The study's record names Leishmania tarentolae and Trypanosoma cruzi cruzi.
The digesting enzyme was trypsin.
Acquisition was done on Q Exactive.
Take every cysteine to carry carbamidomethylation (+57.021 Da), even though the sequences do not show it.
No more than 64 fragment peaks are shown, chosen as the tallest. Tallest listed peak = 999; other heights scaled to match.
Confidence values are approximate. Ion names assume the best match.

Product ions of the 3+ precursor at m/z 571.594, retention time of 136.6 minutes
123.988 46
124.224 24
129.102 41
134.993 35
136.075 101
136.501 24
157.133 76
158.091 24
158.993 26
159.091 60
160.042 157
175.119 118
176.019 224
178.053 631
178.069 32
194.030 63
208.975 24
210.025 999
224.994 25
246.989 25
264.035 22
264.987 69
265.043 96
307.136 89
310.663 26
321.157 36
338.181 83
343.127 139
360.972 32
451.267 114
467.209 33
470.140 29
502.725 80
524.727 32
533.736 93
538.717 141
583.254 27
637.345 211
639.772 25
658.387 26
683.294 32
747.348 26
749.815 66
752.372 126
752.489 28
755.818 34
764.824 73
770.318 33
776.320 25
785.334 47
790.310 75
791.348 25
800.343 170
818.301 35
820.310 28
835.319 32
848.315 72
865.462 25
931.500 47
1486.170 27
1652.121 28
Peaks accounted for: y1 +R at 175.119, y2 +Y at 338.181, y3 +L at 451.267, y4 +W at 637.345, y5 +D at 752.372, y6 +L at 865.462, y9++ +PD[Cation:Ca]Y at 639.772, y10++ +S at 683.294, y11++ +Y at 764.824, y12++ +A at 800.343, b7 at 848.315, y1-NH3 at 158.091, y2-NH3 at 321.157, y4-NH3++ at 310.663, y11-H2O++ at 755.818, a2 at 157.133, immonium Y at 136.075, immonium W at 159.091
Potential peptides:
#1 IAYSPDYLDWLYR with a calcium ion in place of two protons (+37.947 Da) (unlocalised)	highly likely, 90%